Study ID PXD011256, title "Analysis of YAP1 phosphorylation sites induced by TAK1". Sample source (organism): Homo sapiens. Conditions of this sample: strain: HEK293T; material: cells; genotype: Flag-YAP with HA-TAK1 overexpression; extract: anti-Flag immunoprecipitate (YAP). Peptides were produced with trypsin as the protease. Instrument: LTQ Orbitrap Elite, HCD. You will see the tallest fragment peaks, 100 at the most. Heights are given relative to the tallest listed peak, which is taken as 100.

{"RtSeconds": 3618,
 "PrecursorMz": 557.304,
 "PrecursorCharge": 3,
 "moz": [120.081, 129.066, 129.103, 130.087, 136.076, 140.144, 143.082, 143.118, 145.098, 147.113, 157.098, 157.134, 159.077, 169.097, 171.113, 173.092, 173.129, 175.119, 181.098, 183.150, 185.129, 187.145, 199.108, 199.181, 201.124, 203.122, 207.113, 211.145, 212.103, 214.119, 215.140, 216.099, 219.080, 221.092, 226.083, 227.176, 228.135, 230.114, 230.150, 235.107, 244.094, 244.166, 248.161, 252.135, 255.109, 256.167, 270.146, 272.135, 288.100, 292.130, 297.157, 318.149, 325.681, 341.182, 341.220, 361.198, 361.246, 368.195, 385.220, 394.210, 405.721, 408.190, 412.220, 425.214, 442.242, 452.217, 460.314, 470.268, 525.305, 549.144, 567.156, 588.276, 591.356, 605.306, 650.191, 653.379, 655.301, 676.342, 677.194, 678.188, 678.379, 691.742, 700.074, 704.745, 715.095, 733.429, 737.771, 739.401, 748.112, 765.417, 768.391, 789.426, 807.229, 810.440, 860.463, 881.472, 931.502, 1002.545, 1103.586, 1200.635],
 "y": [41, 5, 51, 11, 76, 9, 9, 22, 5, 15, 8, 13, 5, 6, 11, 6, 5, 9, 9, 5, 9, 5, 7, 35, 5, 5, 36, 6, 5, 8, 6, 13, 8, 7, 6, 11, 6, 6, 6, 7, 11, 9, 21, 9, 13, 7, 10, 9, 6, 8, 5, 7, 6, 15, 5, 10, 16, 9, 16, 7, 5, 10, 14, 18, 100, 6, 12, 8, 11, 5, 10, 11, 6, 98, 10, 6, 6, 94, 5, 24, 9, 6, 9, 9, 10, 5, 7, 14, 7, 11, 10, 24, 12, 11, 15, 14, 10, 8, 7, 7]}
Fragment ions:
y1 +R 175.119
y2 +D(-h2o) 272.135
y3 +L 385.220
y4 +G 442.242
y5 +Y 605.306
y6 +A 676.342
y7 +I 789.426
y8 +A 860.463
y9 +A 931.502
y10 +A 1002.545
y11 +T 1103.586
y12 +P 1200.635
b2 +II 227.176
b3 +N 341.220
b4 +E 470.268
b7 +PTA 739.401
b8 +A 810.440
b9 +A 881.472
y2-NH3 255.109
y3-NH3 368.195
y4-NH3 425.214
y5-NH3 588.276
a2 199.181
internal AA 143.082
internal GL-CO 143.118
internal TA-CO 145.098
internal AI-CO 157.134
internal GL 171.113
internal TA 173.092
internal PT-H2O 181.098
internal AI 185.129
internal PT 199.108
internal AY-CO 207.113
internal AAA 214.119
internal NE-CO 216.099
internal YG 221.092
internal NE-H2O 226.083
internal IN 228.135
internal AY 235.107
internal NE 244.094
internal PTA-H2O 252.135
internal AAI 256.167
internal PTA 270.146
internal AYG 292.130
internal PTAA 341.182
internal PTAAA 412.220
internal PTAAAI 525.305
Imm-Y 136.076
Sequence: IINEPTAAAIAYGLD(-h2o)R 0.90
Chemical formula: C75H120N20O23 | Intensity explained: 64% | Bonds covered: 14 of 15 | Observed mass: 1668.890 Da | Order not fixed by the main ion series: none